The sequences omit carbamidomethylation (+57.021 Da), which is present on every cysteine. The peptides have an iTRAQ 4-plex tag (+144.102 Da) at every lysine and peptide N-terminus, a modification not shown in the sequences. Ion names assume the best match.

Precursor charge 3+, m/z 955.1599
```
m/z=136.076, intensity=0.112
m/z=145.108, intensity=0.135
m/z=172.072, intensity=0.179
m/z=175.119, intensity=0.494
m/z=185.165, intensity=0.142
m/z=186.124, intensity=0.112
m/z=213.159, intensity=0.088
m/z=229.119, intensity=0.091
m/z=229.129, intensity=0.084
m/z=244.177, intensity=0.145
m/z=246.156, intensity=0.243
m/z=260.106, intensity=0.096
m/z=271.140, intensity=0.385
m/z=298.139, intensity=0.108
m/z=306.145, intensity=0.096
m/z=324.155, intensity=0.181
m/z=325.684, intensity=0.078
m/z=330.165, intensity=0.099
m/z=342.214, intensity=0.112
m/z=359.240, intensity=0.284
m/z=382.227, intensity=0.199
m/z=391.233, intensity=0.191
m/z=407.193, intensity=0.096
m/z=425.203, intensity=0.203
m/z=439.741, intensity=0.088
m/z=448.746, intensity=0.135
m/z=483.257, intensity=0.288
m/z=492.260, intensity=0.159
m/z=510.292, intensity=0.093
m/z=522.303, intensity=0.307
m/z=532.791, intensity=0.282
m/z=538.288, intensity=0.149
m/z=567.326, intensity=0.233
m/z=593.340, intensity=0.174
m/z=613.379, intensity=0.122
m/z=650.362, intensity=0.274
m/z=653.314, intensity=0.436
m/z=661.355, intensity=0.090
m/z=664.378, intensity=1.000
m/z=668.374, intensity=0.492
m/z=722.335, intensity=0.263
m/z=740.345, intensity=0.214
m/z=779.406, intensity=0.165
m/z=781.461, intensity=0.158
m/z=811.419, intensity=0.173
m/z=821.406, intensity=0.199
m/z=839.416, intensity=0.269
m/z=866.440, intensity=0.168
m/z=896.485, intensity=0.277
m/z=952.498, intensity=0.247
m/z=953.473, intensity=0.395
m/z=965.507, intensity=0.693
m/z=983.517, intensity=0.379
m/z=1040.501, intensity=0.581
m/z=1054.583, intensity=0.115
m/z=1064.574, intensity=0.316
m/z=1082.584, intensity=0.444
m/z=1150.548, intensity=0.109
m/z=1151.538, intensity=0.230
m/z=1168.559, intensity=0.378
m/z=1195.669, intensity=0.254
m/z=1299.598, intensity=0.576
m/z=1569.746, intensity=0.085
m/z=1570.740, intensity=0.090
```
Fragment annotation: 175.119: y1 +R | 246.156: y2 +A | 359.240: y3 +L | 522.303: y4 +Y | 593.340: y5 +A | 664.378: y6 +A | 779.406: y7 +D | 866.440: y8 +S | 953.473: y9 +S | 1040.501: y10 +S | 1168.559: y11 +Q | 1299.598: y12 +M | 1569.746: y15 +GNV | 244.177: b1 +V | 567.326: b4 +PPE | 668.374: b5 +T | 781.461: b6 +I | 896.485: b7 +D | 983.517: b8 +S | 1082.584: b9 +V | 1195.669: b10 +I | 229.129: y2-NH3 | 342.214: y3-NH3 | 1150.548: y11-H2O | 1151.538: y11-NH3 | 650.362: b5-H2O | 965.507: b8-H2O | 1064.574: b9-H2O | 172.072: internal GN | 185.165: internal VI-CO | 213.159: internal VI | 229.119: internal ID | 260.106: internal MQ | 271.140: internal VGN | 306.145: internal AAY | 324.155: internal PPE | 330.165: internal TID | 425.203: internal PPET | 538.288: internal PPETI | 653.314: internal PPETID | 136.076: immonium Y | 145.108: cleaved tag | 1570.740: y15 isotope
Assignment: VPPETIDSVIVGNVMQSSSDAAYLAR (99%)
Theoretical neutral mass: 2862.4555 Da
Error: +0.8 ppm
Matched intensity: 77%
Bonds covered: 21 of 25
Taxon: Mus musculus
Observed mass: 2862.458 Da

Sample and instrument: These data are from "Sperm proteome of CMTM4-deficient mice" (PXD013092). The origin of the sample is Mus musculus. Experimental condition: material: sperm; itraq mix: Cmtm4 knockout and wild type. For digestion, trypsin was used. Acquisition instrument: Q Exactive.